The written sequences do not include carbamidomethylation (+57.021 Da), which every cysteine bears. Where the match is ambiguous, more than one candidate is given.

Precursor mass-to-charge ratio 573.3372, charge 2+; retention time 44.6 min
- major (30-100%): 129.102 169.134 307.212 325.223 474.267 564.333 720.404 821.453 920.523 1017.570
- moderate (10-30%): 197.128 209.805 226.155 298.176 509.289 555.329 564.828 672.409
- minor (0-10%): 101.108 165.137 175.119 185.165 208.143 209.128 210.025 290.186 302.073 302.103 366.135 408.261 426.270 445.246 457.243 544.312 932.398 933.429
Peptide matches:
1. KPVTFVPTTR [99%]
Calculated mass: 1144.6604 Da
Mass error: -0.5 ppm
Backbone bonds with an ion: 6 of 9
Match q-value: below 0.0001
Source protein: Phosphoglycerate kinase (pgk, A0A3Q8C902)
Neutral mass: 1144.660 Da
Fragment annotation: 175.119 y(1) | 474.267 y(4) | 720.404 y(6) | 821.453 y(7) | 920.523 y(8) | 1017.570 y(9) | 509.289 y(9)^2+ | 226.155 b(2) | 325.223 b(3) | 426.270 b(4) | 672.409 b(6) | 457.243 y(4)-NH3 | 208.143 b(2)-H2O | 209.128 b(2)-NH3 | 307.212 b(3)-H2O | 408.261 b(4)-H2O | 555.329 b(5)-H2O | 101.108 a(1) | 564.333 p-H2O^2+ | 564.828 p-NH3^2+ | 169.134 PV-CO internal | 197.128 PV internal | 298.176 PVT internal | 445.246 PVTF internal | 544.312 PVTFV internal

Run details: Conditions of this sample: organism: Liquorilactobacillus hordei; strain: TMW 1.1822; material: whole culture cells; treatment: none (single culture); time: 10 hour; medium: water kefir medium. The protease used was trypsin. MS instrument: Q Exactive HF | fragmentation: HCD.